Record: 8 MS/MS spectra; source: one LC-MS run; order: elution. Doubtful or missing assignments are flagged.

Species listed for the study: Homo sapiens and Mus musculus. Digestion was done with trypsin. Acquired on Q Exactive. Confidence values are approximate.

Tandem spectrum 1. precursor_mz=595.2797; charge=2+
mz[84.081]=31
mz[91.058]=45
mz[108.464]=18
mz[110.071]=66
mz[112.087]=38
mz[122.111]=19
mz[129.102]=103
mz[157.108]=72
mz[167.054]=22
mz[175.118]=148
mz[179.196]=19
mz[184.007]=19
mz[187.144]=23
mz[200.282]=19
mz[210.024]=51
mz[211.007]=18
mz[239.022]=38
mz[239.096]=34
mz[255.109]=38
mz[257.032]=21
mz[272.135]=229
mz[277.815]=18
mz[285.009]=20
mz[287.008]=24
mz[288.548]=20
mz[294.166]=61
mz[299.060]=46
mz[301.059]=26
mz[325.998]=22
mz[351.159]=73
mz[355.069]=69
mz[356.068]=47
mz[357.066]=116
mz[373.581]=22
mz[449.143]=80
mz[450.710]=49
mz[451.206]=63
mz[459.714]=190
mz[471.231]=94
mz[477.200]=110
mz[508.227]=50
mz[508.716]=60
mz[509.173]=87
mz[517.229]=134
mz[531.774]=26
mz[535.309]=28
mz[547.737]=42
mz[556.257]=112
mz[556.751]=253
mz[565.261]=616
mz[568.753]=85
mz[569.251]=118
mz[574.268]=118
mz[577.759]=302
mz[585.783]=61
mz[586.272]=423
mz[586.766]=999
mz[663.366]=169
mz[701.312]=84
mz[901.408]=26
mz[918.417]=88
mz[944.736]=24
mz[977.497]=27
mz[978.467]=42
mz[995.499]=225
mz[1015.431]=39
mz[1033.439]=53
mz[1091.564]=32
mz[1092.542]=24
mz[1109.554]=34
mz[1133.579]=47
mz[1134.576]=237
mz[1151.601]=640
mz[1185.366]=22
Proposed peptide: RHQLQEANR + a calcium ion in place of two protons (+37.947 Da) (site open) [probable, 90%]
Organism: Mus musculus
Matched peaks:
110.071 → H immonium
112.087 → R-NH3 immonium
157.108 → y1-H2O
175.118 → y1
272.135 → y2-NH3
294.166 → b2
451.206 → b7^2+
508.227 → b8^2+
508.716 → y8-NH3^2+
509.173 → y4-H2O
517.229 → y8^2+
535.309 → b4
586.272 → p-H2O^2+
586.766 → p-NH3^2+
663.366 → b5
901.408 → b7
1015.431 → b8
1033.439 → y8

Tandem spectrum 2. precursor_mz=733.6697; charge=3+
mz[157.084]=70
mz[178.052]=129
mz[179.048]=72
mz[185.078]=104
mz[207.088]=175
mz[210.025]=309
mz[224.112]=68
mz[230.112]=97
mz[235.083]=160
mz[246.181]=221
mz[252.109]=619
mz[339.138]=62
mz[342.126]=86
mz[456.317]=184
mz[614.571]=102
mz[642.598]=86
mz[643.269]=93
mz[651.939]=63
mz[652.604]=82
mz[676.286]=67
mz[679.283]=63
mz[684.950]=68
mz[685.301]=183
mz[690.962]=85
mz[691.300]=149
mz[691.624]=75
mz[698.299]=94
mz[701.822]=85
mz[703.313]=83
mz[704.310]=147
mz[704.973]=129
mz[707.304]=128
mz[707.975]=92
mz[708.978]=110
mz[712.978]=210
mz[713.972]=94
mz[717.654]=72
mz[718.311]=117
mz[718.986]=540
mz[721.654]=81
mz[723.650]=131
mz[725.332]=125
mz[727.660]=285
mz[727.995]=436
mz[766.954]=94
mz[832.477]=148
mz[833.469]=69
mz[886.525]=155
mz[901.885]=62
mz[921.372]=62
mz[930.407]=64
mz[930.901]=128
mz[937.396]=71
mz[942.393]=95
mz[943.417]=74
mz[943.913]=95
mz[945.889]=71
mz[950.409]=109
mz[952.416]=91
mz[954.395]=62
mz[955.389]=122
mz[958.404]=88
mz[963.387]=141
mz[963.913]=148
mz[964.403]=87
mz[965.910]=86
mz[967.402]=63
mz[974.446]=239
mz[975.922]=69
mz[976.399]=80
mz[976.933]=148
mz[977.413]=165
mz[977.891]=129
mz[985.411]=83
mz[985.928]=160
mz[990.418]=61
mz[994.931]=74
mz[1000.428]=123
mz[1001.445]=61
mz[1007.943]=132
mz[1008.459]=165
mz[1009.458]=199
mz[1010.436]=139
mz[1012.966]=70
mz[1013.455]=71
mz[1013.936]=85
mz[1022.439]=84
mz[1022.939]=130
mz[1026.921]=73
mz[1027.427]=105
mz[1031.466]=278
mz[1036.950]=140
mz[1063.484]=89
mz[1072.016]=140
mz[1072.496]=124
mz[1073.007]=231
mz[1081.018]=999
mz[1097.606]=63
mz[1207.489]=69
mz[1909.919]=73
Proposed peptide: HNSYTC(+57.02)EATHKTSTSPIVK, carrying a potassium ion in place of a proton (+37.956 Da) at an undetermined site [possible, 40%]
Matched peaks:
224.112 → a2
235.083 → b2-NH3
246.181 → y2
252.109 → b2
339.138 → b3
456.317 → y4
727.660 → p-H2O^3+
727.995 → p-NH3^3+
832.477 → y8
974.446 → y17^2+
977.413 → b17^2+
1031.466 → y18^2+

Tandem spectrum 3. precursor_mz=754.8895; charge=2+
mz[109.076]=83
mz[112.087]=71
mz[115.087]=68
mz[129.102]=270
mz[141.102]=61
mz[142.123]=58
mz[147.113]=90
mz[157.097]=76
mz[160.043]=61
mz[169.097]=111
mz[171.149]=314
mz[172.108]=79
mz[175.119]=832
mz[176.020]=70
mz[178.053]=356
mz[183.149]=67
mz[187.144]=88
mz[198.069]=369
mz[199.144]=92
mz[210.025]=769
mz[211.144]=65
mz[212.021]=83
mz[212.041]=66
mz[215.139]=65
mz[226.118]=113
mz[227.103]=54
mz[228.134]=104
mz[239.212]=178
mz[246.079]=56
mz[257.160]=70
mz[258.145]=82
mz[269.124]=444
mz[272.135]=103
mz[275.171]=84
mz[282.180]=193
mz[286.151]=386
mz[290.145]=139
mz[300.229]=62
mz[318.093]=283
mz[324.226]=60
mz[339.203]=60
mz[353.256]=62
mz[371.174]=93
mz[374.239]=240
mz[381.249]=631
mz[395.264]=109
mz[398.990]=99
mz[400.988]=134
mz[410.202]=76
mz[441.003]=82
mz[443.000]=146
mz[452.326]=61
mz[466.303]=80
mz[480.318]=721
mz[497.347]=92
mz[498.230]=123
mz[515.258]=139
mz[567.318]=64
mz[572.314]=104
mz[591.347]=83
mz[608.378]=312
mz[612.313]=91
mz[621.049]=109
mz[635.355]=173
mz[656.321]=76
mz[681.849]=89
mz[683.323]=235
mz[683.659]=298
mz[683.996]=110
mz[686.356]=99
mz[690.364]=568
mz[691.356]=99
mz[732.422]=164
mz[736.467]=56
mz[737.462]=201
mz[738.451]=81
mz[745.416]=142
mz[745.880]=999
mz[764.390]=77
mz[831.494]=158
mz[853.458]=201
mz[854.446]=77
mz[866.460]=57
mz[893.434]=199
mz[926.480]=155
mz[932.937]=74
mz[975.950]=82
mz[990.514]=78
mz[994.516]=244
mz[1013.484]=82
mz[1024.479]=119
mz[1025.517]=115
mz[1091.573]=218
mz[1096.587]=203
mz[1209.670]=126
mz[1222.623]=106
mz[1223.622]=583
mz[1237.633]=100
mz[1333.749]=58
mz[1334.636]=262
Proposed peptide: ERPLC(+57.02)PLQPQN(+0.98)R [probable, 90%]; alternatively ERPLC(+57.02)PLQPQ(+0.98)NR [unlikely, 10%]
The fragments leave the site open.
Mods: carbamidomethylation on C5 and deamidation on N11 | Elemental formula: C63H105N21O20S | Calculated monoisotopic mass: 1507.7565 Da | Share of listed intensity explained: 34% | Residues whose order the peaks leave open: P3-L4, P6-L7
Matched peaks, taking the likeliest candidate:
112.087 → R-NH3 immonium
175.119 → y1
269.124 → b2-NH3
272.135 → y2-H2O
286.151 → b2
290.145 → y2
339.203 → internal PLQ
371.174 → internal PLC(+57.02)
498.230 → y4-NH3
515.258 → y4
612.313 → y10^2+
656.321 → b5
681.849 → y11-NH3^2+
690.364 → y11^2+
745.880 → p-H2O^2+
853.458 → y7
866.460 → b7
994.516 → b8
1013.484 → y8
1091.573 → b9
1223.622 → y10
1334.636 → b11

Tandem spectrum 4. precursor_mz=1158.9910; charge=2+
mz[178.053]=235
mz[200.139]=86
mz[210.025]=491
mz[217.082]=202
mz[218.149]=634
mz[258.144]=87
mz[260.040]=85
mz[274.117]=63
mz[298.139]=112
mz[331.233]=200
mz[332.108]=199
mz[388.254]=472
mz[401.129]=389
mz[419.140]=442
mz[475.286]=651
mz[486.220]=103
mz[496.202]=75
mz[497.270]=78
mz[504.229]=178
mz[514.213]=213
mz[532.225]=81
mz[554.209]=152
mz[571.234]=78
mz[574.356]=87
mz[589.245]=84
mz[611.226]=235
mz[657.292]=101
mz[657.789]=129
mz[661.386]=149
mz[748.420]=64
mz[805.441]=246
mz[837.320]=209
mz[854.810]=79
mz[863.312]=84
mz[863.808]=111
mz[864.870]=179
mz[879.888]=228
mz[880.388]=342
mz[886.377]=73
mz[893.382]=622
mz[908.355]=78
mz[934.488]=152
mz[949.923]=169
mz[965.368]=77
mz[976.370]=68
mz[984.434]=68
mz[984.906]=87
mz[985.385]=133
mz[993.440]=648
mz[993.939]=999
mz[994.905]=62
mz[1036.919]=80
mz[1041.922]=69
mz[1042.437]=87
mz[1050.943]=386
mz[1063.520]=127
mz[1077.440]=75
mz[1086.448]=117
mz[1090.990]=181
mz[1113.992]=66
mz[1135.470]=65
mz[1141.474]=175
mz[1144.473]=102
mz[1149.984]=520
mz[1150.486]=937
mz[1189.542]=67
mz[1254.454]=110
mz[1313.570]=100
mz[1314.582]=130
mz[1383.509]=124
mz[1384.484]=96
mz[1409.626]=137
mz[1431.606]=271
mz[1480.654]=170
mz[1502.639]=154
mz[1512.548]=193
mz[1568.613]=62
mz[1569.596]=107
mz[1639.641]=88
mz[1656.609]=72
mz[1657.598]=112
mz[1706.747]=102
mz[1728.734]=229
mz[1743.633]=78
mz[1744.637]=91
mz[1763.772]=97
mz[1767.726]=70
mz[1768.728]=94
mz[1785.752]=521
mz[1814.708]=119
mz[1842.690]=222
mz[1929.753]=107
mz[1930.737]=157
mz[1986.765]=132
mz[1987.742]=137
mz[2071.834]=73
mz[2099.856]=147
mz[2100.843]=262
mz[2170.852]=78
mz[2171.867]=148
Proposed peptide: SEDSIGPEAGC(+57.02)EEEGSSVSGLAK and a sodium ion in place of a proton (+21.982 Da), position not fixed by the fragments [probable, 90%]
Organism: Mus musculus
Matched peaks:
200.139 → y2-H2O
217.082 → b2
218.149 → y2
258.144 → internal SIG
331.233 → y3
332.108 → b3
388.254 → y4
401.129 → b4-H2O
419.140 → b4
475.286 → y5
504.229 → a5
514.213 → b5-H2O
532.225 → b5
571.234 → b6-H2O
574.356 → y6
589.245 → b6
661.386 → y7
748.420 → y8
805.441 → y9
837.320 → b8
864.870 → y17^2+
893.382 → y18^2+
908.355 → b9
934.488 → y10
949.923 → y19^2+
984.434 → y20-H2O^2+
993.440 → y20^2+
993.939 → y20^2+ iso1
1042.437 → y21-NH3^2+
1050.943 → y21^2+
1063.520 → y11
1149.984 → p-H2O^2+
1150.486 → p-NH3^2+
1254.454 → b12
1383.509 → b13
1409.626 → y14
1480.654 → y15
1512.548 → b14
1728.734 → y17
1743.633 → b17
1744.637 → b17 iso1
1768.728 → y18-NH3
1785.752 → y18
1814.708 → a18
1842.690 → b18
2170.852 → b22
2171.867 → b22 iso1

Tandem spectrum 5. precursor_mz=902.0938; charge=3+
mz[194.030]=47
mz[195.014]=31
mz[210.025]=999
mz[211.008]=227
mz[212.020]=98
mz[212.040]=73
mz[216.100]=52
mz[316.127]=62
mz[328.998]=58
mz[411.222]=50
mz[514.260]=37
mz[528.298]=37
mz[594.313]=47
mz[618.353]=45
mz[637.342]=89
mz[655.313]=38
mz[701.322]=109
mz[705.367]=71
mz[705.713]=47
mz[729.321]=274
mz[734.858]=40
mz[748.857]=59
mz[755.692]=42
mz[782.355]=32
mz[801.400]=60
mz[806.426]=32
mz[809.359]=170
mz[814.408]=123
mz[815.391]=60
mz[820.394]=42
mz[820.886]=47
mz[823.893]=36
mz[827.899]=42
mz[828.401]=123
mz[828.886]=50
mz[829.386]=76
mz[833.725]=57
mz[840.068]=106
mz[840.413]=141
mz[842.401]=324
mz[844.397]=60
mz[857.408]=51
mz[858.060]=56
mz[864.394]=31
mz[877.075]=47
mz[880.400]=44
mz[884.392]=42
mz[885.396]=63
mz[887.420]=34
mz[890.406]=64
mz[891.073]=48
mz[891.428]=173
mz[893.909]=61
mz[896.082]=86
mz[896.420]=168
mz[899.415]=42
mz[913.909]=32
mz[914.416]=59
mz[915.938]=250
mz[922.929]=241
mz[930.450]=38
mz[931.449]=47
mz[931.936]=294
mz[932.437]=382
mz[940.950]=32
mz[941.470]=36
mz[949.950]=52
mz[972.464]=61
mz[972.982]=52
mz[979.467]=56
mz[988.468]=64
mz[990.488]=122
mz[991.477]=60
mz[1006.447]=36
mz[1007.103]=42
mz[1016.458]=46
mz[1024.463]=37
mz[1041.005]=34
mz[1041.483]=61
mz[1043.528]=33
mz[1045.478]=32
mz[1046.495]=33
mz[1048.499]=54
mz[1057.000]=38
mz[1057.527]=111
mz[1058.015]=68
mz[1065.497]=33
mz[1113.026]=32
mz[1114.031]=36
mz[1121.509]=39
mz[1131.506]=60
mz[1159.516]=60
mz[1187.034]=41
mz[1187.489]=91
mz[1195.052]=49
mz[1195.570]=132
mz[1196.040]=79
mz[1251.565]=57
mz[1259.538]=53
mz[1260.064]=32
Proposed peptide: LGYEEHIPGQTRDW(+31.99)NEELQTTR [possible, 40%]
Matched peaks:
618.353 → y5
655.313 → internal PGQTRD
701.322 → a6
729.321 → b6
748.857 → b13^2+
782.355 → y12-NH3^2+
814.408 → a7
842.401 → b7
864.394 → y21^3+
896.082 → p-H2O^3+
896.420 → p-NH3^3+
922.929 → y15-H2O^2+
931.936 → y15^2+
932.437 → y15^2+ iso1
972.464 → y8-H2O
979.467 → y16-H2O^2+
988.468 → y16^2+
990.488 → y8
1048.499 → y17-NH3^2+
1057.000 → y17^2+
1113.026 → y18-NH3^2+
1121.509 → y18^2+

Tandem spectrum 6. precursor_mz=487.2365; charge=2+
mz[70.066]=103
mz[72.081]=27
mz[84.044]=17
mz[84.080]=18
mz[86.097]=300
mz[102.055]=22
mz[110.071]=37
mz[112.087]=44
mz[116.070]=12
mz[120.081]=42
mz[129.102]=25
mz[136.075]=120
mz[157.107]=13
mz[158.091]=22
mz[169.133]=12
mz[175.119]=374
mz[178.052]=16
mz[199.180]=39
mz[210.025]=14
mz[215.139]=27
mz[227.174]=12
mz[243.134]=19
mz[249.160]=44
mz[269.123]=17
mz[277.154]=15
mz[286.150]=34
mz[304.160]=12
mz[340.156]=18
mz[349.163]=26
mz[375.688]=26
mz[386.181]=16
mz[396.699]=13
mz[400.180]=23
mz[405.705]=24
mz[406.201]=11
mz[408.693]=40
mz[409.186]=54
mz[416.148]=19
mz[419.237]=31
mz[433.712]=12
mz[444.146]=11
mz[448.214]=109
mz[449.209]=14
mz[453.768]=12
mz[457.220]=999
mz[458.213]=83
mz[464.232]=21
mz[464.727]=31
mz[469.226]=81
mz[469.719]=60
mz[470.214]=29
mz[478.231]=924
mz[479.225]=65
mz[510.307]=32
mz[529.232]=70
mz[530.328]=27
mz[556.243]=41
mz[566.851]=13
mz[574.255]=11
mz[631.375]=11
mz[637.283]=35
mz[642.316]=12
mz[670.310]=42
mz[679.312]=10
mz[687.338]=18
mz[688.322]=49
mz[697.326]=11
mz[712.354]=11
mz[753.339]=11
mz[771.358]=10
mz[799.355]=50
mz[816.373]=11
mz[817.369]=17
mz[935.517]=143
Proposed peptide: YLELLER, carrying a calcium ion in place of two protons (+37.947 Da) at an undetermined site [probable, 90%]
Matched peaks:
84.044 → E-H2O immonium
86.097 → L/I immonium
102.055 → E immonium
112.087 → R-NH3 immonium
136.075 → Y immonium
157.107 → y1-H2O
158.091 → y1-NH3
175.119 → y1
199.180 → internal LL-CO
215.139 → internal LE-CO
227.174 → internal LL
243.134 → internal LE
249.160 → a2
277.154 → b2
286.150 → y2-H2O
304.160 → y2
340.156 → y5-H2O^2+
349.163 → y5^2+
396.699 → y6-H2O^2+
405.705 → y6^2+
416.148 → a3
444.146 → b3
478.231 → p-H2O^2+
530.328 → y4
642.316 → a5
670.310 → b5
679.312 → y5-H2O
697.326 → y5
771.358 → a6
799.355 → b6

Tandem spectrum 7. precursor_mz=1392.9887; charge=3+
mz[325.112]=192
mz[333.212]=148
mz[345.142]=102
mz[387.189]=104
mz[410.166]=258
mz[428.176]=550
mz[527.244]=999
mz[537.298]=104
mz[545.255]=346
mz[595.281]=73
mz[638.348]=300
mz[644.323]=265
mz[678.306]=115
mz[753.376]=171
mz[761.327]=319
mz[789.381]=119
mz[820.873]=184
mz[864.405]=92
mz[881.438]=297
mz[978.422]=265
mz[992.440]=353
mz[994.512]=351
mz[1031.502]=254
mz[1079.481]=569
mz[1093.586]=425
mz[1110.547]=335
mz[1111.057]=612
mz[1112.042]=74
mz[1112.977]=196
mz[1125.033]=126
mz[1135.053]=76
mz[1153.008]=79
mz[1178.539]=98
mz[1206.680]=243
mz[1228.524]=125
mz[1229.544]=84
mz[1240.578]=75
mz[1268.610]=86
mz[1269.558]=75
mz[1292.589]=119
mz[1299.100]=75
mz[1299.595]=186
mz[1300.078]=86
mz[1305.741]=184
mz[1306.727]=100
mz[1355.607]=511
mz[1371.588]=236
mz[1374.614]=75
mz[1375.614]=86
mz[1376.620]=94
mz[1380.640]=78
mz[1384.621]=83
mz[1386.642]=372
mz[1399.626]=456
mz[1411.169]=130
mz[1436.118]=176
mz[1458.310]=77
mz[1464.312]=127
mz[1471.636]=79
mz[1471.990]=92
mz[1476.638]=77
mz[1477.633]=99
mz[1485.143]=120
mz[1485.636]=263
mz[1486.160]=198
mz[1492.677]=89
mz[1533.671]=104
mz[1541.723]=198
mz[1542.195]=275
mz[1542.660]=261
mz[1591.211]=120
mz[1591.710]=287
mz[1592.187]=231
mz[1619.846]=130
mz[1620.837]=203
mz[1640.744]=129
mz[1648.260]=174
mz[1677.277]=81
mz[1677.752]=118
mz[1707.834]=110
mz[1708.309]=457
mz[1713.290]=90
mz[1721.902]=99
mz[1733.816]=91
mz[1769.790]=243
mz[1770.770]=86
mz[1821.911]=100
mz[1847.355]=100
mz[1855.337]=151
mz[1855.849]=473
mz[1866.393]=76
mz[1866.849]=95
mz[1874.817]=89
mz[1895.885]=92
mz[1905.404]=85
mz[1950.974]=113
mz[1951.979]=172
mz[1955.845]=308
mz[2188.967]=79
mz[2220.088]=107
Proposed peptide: KEEGTSEPPREN(+0.98)GLDEGEPGDETTGQEVIVIQDTGFSVK picked at isotope +2 [probable, 90%]
Mods: deamidation on N12 | Elemental formula: C175H276N46O72 | Calculated monoisotopic mass: 4173.9350 Da | Share of listed intensity explained: 50% | Organism: Mus musculus | Residues whose order the peaks leave open: K1-E3, S6-E7, P8-E11, G13-D15, G17-E18, P19-D21, E22-T24, G25-E27, G35-F36, S37-K39
Matched peaks:
333.212 → y3
345.142 → internal QDT
387.189 → b3
527.244 → b5-H2O
537.298 → y5
545.255 → b5
595.281 → internal PPREN(+0.98)
638.348 → y6
678.306 → b12^2+
753.376 → y7
761.327 → b7
820.873 → b15^2+
864.405 → y8-NH3
881.438 → y8
978.422 → b18^2+
994.512 → y9
1093.586 → y10
1110.547 → y21^2+
1111.057 → y21^2+ iso1
1112.977 → b21^2+
1206.680 → y11
1240.578 → b11
1269.558 → b24-H2O^2+
1305.741 → y12
1355.607 → b12
1386.642 → p-NH3^3+
1476.638 → b28-NH3^2+
1485.143 → b28^2+
1485.636 → b28^2+ iso1
1591.211 → b30^2+
1591.710 → b30^2+ iso1
1619.846 → y15
1620.837 → y15 iso1
1640.744 → b15
1707.834 → y32^2+
1769.790 → b16
1866.393 → y35^2+
1950.974 → y18
1951.979 → y18 iso1
1955.845 → b18
2220.088 → y21

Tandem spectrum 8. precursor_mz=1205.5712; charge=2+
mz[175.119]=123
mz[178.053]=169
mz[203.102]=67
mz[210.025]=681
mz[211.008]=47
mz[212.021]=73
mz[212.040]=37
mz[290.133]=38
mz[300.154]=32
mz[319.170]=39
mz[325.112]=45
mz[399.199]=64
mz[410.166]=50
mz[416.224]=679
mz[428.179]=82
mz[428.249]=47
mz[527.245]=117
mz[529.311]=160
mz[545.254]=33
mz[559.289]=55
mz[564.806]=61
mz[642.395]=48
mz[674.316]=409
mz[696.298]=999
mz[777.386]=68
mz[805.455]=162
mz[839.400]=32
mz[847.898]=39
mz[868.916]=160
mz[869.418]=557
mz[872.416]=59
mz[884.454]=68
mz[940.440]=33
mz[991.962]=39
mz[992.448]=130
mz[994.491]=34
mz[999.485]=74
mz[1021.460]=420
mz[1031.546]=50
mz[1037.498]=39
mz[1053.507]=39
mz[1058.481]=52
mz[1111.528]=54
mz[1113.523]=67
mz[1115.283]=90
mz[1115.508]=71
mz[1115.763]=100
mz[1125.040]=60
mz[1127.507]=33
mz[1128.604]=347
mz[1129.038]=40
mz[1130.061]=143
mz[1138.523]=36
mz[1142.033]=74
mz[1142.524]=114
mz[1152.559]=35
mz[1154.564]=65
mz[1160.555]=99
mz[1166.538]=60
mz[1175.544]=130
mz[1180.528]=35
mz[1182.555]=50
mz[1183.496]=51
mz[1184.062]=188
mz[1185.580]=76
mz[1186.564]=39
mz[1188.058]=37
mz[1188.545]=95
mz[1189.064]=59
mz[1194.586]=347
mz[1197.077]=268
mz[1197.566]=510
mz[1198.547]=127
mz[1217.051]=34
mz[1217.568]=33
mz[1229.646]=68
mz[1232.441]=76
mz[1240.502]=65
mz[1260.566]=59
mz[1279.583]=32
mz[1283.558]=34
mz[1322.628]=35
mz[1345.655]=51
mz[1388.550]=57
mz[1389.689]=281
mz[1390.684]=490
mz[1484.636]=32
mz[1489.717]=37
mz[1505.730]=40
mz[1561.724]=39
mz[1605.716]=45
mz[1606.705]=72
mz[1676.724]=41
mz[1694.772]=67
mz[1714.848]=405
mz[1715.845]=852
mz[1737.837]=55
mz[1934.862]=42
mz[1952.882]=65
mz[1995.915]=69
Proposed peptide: KGLEMDPIDC(+57.02)TPPEYILPGSR and a sodium ion in place of a proton (+21.982 Da), position not fixed by the fragments [probable, 90%]
Matched peaks:
175.119 → y1
300.154 → internal GLE
319.170 → y3
399.199 → y4-NH3
416.224 → y4
428.249 → b4
529.311 → y5
559.289 → b5
564.806 → y10^2+
642.395 → y6
696.298 → b6
805.455 → y7
991.962 → y17^2+
1021.460 → b9
1031.546 → y9
1037.498 → b18-H2O^2+
1128.604 → y10
1229.646 → y11
1389.689 → y12
1714.848 → y15